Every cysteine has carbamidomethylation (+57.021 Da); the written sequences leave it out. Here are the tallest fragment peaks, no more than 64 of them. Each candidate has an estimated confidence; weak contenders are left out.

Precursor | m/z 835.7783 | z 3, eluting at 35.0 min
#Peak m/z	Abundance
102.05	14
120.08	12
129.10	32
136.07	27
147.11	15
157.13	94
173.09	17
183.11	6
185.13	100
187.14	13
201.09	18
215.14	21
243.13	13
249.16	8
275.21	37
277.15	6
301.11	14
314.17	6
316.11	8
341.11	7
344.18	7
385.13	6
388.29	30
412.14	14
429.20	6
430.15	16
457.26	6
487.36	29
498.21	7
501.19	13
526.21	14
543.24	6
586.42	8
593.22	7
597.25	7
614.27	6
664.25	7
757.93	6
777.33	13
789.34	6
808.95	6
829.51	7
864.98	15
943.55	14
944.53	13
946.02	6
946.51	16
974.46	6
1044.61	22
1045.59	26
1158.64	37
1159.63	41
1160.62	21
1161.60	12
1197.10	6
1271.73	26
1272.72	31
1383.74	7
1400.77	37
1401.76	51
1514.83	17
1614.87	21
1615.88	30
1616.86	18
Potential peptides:
* IAEDNAYITIELN(deam)TNNEVVIKK (prob. 0.55)
* IAEDNAYITIELNTN(deam)NEVVIKK (prob. 0.30)
These differ only in where the modification sits.
Protein match: Sec translocon accessory complex subunit YajC (VC_0742, Q9KTY8)
Position in protein: 74-95
Organism: Vibrio cholerae
Observed mass: 2504.313 Da
Interpreted peaks under the best match:
y1: 147.11
y2: 275.21
y3: 388.29
y4: 487.36
y5: 586.42
y7: 829.51
y8: 943.55
y9: 1044.61
y10: 1159.63
y11: 1272.72
y12: 1401.76
y13: 1514.83
y13++: 757.93
y14: 1615.88
y15++: 864.98
y16++: 946.51
b2: 185.13
b3: 314.17
b4: 429.20
b5: 543.24
b6: 614.27
b7: 777.33
y1-H2O: 129.10
y12-H2O: 1383.74
b5-NH3: 526.21
b6-NH3: 597.25
b9-NH3: 974.46
a2: 157.13
int(AE-CO): 173.09
int(IT-CO): 187.14
int(AE): 201.09
int(IT): 215.14
int(IE): 243.13
int(YI-CO): 249.16
int(YI): 277.15
int(DNA): 301.11
int(AED): 316.11
int(TIE): 344.18
int(AEDN): 430.15
int(ITIE): 457.26
Imm-E: 102.05
Imm-Y: 136.07

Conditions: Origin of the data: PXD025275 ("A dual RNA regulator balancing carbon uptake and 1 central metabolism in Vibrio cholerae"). organism=Vibrio cholerae O1 biovar El Tor str. N16961. Conditions of this sample: material: cell lysate immunoprecipitate; genotype: wild type with SPA-tagged vcdP over-expression plasmid; treatment: anti-FLAG pull-down; medium: LB; time: mid-log phase. The digestion used trypsin. Instrument and fragmentation method: Q Exactive Plus, HCD.